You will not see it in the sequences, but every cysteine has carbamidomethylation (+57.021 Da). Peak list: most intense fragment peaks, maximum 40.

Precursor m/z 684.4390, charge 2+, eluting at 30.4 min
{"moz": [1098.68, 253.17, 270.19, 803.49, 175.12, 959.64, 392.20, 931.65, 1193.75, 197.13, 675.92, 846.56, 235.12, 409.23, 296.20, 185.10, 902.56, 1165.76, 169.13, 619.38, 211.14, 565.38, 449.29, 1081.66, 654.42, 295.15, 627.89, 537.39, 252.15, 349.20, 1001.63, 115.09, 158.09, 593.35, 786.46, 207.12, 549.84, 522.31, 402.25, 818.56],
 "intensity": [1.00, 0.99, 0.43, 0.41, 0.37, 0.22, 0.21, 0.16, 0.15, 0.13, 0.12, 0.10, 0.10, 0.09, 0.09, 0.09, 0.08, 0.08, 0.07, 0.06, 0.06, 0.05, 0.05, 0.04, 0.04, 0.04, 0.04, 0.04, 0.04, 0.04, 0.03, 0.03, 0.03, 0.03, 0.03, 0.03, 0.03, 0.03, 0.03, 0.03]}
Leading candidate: LRPVVPLALPHR, probability 99%
PTMs: none
Monoisotopic mass: 1366.8561 Da
Mass error: +5.3 ppm
Share of listed intensity explained: 96%
Backbone bonds with an ion: 9 of 11
Protein match: Steroid 21-hydroxylase (CYP21A2, P08686)
Neutral mass: 1366.863 Da
Order taken from the database: P6-L7, P10-H11
Labelled peaks: y1-NH3 = 158.09, internal PV-CO = 169.13, y1 = 175.12, internal PV = 197.13, internal PH-CO = 207.12, internal PL = 211.14, internal PH = 235.12, b2-NH3 = 253.17, b2 = 270.19, y2-NH3 = 295.15, internal PVV = 296.20, y3-NH3 = 392.20, y7(2+) = 402.25, y3 = 409.23, b4-NH3 = 449.29, y4 = 522.31, a5 = 537.39, y10(2+) = 549.84, b5 = 565.38, y5 = 593.35, y11-NH3(2+) = 619.38, y11(2+) = 627.89, parent-NH3(2+) = 675.92, y7-NH3 = 786.46, y7 = 803.49, a8 = 818.56, b8 = 846.56, y8 = 902.56, a9 = 931.65, b9 = 959.64, y9 = 1001.63, y10-NH3 = 1081.66, y10 = 1098.68, a11 = 1165.76, b11 = 1193.75

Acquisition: Sampled organism(s): Homo sapiens. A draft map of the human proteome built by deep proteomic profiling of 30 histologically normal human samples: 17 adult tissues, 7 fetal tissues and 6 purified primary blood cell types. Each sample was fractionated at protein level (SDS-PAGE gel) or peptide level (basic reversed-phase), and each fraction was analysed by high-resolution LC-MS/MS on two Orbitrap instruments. Conditions of this sample: clinical group: histologically normal; time: adult; material: adrenal gland; extract: SDS-PAGE gel protein fractionation; method: gel fractionation, LTQ Orbitrap Velos; fraction: 06. The peptides come from proteins digested with trypsin. The data were collected using HCD fragmentation.